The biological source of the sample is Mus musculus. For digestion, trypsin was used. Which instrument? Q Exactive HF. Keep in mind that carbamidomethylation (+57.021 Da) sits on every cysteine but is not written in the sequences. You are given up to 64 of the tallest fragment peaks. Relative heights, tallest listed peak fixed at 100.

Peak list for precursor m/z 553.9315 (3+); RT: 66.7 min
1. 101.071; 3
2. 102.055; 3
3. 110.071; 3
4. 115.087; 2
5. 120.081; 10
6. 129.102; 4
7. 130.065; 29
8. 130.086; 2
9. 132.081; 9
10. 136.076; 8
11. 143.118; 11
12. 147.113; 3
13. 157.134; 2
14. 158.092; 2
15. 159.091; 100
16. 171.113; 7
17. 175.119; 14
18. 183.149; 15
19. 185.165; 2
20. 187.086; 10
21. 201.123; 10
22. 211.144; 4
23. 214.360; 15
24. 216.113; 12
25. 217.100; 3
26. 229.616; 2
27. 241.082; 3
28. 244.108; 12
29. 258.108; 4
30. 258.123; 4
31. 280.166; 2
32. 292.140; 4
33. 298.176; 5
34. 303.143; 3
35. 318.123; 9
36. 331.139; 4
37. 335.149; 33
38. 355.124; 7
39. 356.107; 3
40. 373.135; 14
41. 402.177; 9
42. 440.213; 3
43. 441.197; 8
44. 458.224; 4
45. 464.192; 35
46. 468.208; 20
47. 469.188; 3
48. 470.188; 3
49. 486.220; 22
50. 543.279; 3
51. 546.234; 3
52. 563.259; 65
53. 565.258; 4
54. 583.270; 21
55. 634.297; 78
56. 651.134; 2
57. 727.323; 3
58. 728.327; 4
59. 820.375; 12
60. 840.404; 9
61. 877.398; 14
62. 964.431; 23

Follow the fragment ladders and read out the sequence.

Charge 3+ and m/z 553.9315 put the neutral mass of the precursor at 1658.773 Da.

y series from the C-terminal end, starting value H2O + H+ (19.018):
y1 175.119: +156.101 = R
y2 335.149: +160.030 = C(+57.02)
y3 464.192: +129.043 = E
y4 563.259: +99.067 = V
y5 634.297: +71.038 = A
y6 820.375: +186.078 = W
y7 877.398: +57.023 = G
y8 964.431: +87.033 = S
Taking the last y ion from MH+ leaves 695.35 = a stretch of undetermined residues

Stepping through the b ions from the N-terminus, beginning from a proton (1.007):
b2 258.108: +257.101 = a gap that may be A + W, or C(+57.02) + P, or E + Q (this step gives no order)
b3 373.135: +115.027 = D
b4 486.220: +113.085 = L/I
b5 583.270: +97.050 = P
b? 840.404: +257.134 = a gap that may be A + W, or E + K, or R + T (this step gives no order)

The complement of y 964.431 lies 113.09 from b 583.270: L/I

So far the sequence reads [gap 257.101]DLPLSGWAVECR, with masses in place of the unread parts. L stands for leucine or isoleucine, which have the same mass.

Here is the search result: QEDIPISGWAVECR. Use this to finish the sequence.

- QE: calculated 257.101, observed 257.101
Whole peptide: calculated 1658.772 Da, measured 1658.773.

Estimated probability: 0.99
Peak annotations:
- 175.12: y1
- 335.15: y2
- 464.19: y3
- 563.26: y4
- 634.30: y5
- 820.38: y6
- 877.40: y7
- 964.43: y8
- 258.11: b2
- 373.14: b3
- 486.22: b4
- 583.27: b5
- 840.40: b8
- 158.09: y1-NH3
- 318.12: y2-NH3
- 546.23: y4-NH3
- 402.18: y6-NH3++
- 241.08: b2-NH3
- 355.12: b3-H2O
- 356.11: b3-NH3
- 468.21: b4-H2O
- 469.19: b4-NH3
- 565.26: b5-H2O
- 101.07: a1
- 458.22: a4
- 143.12: AV-CO internal
- 171.11: AV internal
- 183.15: IP-CO internal
- 201.12: IS internal
- 211.14: IP internal
- 216.11: GW-CO internal
- 244.11: GW internal
- 258.12: WA internal
- 280.17: PIS-H2O internal
- 298.18: PIS internal
- 331.14: SGW internal
- 102.06: imm. E
- 159.09: imm. W